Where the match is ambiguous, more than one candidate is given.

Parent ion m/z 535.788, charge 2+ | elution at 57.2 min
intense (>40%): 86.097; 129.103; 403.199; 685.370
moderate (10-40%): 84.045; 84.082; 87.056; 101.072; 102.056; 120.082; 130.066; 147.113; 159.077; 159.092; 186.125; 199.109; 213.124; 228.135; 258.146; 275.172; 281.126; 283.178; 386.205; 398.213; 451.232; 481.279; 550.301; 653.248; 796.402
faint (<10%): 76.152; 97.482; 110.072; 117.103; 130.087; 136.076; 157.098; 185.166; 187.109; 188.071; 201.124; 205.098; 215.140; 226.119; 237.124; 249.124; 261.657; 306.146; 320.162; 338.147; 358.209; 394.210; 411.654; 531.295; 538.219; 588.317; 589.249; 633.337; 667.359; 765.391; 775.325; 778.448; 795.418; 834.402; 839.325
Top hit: TGVQPGKPTW (99%)
Mods: none | Theoretical neutral mass: 1069.5556 Da | Share of listed intensity explained: 46% | Backbone bonds with an ion: 8 of 9 | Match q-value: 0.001 | Specificity: one end was not made by the enzyme
Annotation: [(685.370, "y6"), (403.199, "y3"), (258.146, "b3"), (159.092, "W immonium"), (101.072, "Q immonium"), (159.077, "b2"), (796.402, "y7-NH3"), (398.213, "y7-H2O 2+"), (283.178, "internal-PGK"), (84.082, "K-NH3 immonium"), (84.045, "Q-NH3 immonium"), (386.205, "b4"), (481.279, "internal-PGKPT"), (795.418, "y7-H2O"), (205.098, "y1"), (588.317, "y5"), (358.209, "a4"), (667.359, "y6-H2O"), (306.146, "y2"), (531.295, "y4")]

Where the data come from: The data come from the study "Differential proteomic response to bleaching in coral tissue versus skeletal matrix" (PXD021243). Experimental condition: organism: Montipora capitata; material: skeletal matrix; treatment: non-bleached. Proteolytic enzyme: trypsin. Fragmentation: HCD; instrument: Q Exactive.